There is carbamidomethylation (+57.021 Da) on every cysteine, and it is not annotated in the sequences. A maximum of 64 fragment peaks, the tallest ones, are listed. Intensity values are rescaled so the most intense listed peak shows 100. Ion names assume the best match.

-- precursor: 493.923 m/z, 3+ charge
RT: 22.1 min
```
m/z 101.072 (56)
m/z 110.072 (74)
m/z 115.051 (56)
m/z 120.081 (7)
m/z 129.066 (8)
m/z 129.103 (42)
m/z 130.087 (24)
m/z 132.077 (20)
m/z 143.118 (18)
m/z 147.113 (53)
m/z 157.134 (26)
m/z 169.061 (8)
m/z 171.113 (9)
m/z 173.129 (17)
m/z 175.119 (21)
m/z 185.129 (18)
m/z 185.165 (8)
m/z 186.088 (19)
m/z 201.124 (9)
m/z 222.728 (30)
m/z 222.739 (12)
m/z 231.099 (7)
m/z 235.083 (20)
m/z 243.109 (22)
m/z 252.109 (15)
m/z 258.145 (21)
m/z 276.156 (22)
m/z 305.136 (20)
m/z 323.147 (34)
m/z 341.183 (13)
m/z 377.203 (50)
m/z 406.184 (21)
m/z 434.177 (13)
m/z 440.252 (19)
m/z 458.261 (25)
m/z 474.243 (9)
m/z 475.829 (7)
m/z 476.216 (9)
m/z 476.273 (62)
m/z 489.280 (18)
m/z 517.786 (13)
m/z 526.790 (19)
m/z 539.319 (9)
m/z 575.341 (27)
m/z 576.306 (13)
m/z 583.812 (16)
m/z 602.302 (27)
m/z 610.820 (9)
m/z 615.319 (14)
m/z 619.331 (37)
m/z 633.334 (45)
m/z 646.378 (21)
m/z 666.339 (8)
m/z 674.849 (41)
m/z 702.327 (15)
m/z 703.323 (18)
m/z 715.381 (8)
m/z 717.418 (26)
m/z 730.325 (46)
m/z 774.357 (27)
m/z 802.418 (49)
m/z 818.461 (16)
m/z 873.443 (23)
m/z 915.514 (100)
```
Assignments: y1 = 147.11; y2 = 276.16; y3 = 377.20; y4 = 476.27; y5 = 575.34; y6 = 646.38; y7 = 717.42; y8 = 818.46; y9 = 915.51; y9++ = 458.26; y10++ = 526.79; y11++ = 583.81; y12++ = 619.33; b2 = 115.05; b3 = 243.11; y1-H2O = 129.10; y1-NH3 = 130.09; y2-H2O = 258.15; y10-H2O++ = 517.79; y12-NH3++ = 610.82; y13-NH3++ = 674.85; int(AV-CO) = 143.12; int(AV) = 171.11; int(VT-CO) = 173.13; int(GQ) = 186.09; int(VT) = 201.12; int(TE) = 231.10; int(NH) = 252.11; int(ANH) = 323.15; int(PTAA) = 341.18; int(PTAAV) = 440.25; int(PTAAVV) = 539.32; immonium Q = 101.07; immonium H = 110.07
Possible peptides:
#1 GGQANHPTAAVVTEK | firm
Modifications: none; Chemical formula: C62H102N20O22; Share of listed intensity explained: 64%; Organism: Homo sapiens; Precursor neutral mass: 1478.747 Da; Residues whose order the peaks leave open: none

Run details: Species sampled: Homo sapiens. Recorded for this sample: material: bladder tissue; method: LC-MS/MS, Q Exactive HF. Fragmentation | HCD.